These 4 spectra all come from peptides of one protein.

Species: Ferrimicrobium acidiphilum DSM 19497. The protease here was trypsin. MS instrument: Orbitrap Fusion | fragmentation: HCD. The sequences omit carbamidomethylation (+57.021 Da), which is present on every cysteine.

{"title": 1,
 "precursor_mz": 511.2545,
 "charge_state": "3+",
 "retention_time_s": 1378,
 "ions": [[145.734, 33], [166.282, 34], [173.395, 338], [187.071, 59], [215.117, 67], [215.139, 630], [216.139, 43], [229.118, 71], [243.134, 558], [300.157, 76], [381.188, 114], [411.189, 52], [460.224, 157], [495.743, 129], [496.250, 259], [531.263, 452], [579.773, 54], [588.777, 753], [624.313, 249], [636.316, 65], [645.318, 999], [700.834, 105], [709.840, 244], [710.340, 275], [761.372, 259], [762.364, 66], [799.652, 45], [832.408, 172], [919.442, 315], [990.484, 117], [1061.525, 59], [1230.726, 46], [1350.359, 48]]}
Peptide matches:
- LEIDAASAHQGYTR | 99%
Peak identities: [(187.071, "int. DA"), (215.139, "a2+"), (229.118, "int. ID"), (243.134, "b2+"), (300.157, "int. IDA"), (381.188, "y6++"), (460.224, "y8++"), (495.743, "y9++"), (496.250, "y4+"), (531.263, "y10++"), (579.773, "y11-H2O++"), (588.777, "y11++"), (624.313, "y5+"), (636.316, "y12-H2O++"), (645.318, "y12++"), (700.834, "y13-H2O++"), (709.840, "y13++"), (710.340, "y13++ isotope"), (761.372, "y6+"), (832.408, "y7+"), (919.442, "y8+"), (990.484, "y9+"), (1061.525, "y10+")]

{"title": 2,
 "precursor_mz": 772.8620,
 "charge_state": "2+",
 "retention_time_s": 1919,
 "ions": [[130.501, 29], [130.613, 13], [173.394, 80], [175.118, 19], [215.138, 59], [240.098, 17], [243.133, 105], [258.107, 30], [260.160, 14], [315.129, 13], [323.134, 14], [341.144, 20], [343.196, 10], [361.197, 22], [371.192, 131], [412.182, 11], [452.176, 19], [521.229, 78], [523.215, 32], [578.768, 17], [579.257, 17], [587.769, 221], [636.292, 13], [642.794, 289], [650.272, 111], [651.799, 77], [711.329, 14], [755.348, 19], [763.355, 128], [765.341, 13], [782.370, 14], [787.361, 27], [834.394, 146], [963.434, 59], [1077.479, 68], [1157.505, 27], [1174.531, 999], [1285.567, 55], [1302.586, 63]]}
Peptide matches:
- LEQPNEALECWR | 99%
Peak identities: [(175.118, "y1+"), (215.138, "a2+"), (240.098, "int. EQ-H2O"), (243.133, "b2+"), (258.107, "int. EQ"), (315.129, "int. NEA"), (323.134, "int. PNE-H2O"), (341.144, "int. PNE"), (343.196, "a3+"), (361.197, "y2+"), (371.192, "b3+"), (412.182, "int. PNEA"), (521.229, "y3+"), (578.768, "y9-H2O++"), (579.257, "y9-NH3++"), (587.769, "y9++"), (642.794, "y10-H2O++"), (650.272, "y4+"), (651.799, "y10++"), (711.329, "b6+"), (763.355, "y5+"), (765.341, "b7-NH3+"), (782.370, "b7+"), (834.394, "y6+"), (963.434, "y7+"), (1077.479, "y8+"), (1157.505, "y9-NH3+"), (1174.531, "y9+"), (1285.567, "y10-NH3+"), (1302.586, "y10+")]

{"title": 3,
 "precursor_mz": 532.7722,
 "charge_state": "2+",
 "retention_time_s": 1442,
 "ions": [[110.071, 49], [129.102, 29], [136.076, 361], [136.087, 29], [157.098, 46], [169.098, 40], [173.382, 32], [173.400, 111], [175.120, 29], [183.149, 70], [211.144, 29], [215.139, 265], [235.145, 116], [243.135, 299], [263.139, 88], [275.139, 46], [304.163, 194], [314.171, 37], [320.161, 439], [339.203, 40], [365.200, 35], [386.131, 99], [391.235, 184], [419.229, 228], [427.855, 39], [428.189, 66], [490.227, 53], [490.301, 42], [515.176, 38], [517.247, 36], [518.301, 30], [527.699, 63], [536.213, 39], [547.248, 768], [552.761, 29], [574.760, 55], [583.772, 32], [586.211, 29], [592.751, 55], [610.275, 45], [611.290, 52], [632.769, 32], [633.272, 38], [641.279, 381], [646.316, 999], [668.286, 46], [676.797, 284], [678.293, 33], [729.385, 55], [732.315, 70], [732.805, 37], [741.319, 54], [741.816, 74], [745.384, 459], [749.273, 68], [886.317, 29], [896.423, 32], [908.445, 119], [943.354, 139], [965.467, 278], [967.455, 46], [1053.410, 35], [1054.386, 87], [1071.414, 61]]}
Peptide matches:
- VGYVVGADER | 99%
Peak identities: [(129.102, "a2+"), (136.076, "imm(Y)"), (157.098, "b2+"), (175.120, "y1+"), (235.145, "int. YV-CO"), (263.139, "int. YV"), (304.163, "y2+"), (320.161, "b3+"), (391.235, "a4+"), (419.229, "b4+"), (490.227, "y4+"), (490.301, "a5+"), (518.301, "b5+"), (547.248, "y5+"), (646.316, "y6+"), (745.384, "y7+"), (908.445, "y8+"), (965.467, "y9+")]

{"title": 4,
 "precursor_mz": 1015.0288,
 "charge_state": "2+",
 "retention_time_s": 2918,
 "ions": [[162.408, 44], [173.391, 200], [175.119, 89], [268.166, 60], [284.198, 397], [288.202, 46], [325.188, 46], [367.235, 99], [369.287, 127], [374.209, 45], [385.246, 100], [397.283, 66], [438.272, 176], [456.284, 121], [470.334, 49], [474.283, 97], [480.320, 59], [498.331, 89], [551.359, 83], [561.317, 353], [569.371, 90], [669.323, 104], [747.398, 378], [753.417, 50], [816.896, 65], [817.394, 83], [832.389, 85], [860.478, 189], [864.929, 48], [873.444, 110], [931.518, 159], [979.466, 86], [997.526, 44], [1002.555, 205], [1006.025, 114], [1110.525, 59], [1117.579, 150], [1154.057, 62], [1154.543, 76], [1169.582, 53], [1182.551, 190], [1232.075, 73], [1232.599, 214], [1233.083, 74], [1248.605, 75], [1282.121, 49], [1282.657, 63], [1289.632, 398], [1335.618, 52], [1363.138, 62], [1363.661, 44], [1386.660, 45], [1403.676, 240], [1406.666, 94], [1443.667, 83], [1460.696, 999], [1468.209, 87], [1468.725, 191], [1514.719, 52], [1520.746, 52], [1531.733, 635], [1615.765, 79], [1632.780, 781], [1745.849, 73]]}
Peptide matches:
- LGIITAGNGDDAALWSWLR | 99%
Peak identities: [(175.119, "y1+"), (284.198, "b3+"), (288.202, "y2+"), (369.287, "a4+"), (385.246, "int. GIIT"), (397.283, "b4+"), (470.334, "a5+"), (474.283, "y3+"), (480.320, "b5-H2O+"), (498.331, "b5+"), (551.359, "b6-H2O+"), (561.317, "y4+"), (569.371, "b6+"), (747.398, "y5+"), (816.896, "y15++"), (817.394, "y15++ isotope"), (860.478, "y6+"), (864.929, "y16-NH3++"), (873.444, "y16++"), (931.518, "y7+"), (1002.555, "y8+"), (1006.025, "prec-H2O++"), (1117.579, "y9+"), (1169.582, "b13+"), (1232.599, "y10+"), (1282.657, "b14+"), (1289.632, "y11+"), (1386.660, "y12-NH3+"), (1403.676, "y12+"), (1443.667, "y13-NH3+"), (1460.696, "y13+"), (1514.719, "y14-NH3+"), (1531.733, "y14+"), (1615.765, "y15-NH3+"), (1632.780, "y15+"), (1745.849, "y16+")]

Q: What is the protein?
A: FeS cluster assembly protein SufD (sufD, A0A0D8FYZ7).

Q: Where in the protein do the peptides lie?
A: LEQPNEALECWR (26-37), LGIITAGNGDDAALWSWLR (137-155), LEIDAASAHQGYTR (220-233), VGYVVGADER (251-260).

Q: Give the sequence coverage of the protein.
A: The sequence coverage is 55 of 399 residues, equal to 14%.